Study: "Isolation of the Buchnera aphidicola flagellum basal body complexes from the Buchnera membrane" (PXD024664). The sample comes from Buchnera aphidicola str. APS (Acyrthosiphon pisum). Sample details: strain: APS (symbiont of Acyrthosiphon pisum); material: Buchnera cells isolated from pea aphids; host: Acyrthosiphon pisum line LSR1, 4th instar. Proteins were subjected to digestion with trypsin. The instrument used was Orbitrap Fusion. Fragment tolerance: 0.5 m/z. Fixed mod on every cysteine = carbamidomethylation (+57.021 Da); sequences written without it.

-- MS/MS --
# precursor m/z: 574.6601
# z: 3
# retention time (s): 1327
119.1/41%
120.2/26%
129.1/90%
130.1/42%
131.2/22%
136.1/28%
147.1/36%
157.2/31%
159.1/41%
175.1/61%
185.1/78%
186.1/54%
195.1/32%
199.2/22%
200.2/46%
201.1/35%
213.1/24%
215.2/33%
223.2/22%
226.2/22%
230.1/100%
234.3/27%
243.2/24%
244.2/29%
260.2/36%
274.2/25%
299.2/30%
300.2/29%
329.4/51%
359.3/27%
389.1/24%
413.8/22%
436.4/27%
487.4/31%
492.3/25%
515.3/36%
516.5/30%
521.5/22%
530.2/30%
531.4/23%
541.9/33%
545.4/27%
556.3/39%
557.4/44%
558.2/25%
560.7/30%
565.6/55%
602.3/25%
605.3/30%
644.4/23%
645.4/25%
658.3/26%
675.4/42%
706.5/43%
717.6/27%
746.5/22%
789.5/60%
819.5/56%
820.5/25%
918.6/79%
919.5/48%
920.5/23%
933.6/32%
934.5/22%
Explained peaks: a2 = 230.1; y1 = 175.1; y7 = 789.5; y6 = 675.4; b8 = 933.6; y4 = 487.4; y1-H2O = 157.2; y4 2+ = 244.2; y3 = 359.3; y6-NH3 = 658.3; b8 isotope = 934.5
Best candidate: EKLHIALQNTSQAIR, very high, 98%
PTMs: none
Calculated mass: 1720.9584 Da
Error: +0.0 ppm
Explained intensity: 20%
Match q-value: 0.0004
Source protein: Flagellar motor switch protein FliG (fliG, P57176)
Observed mass: 1720.958 Da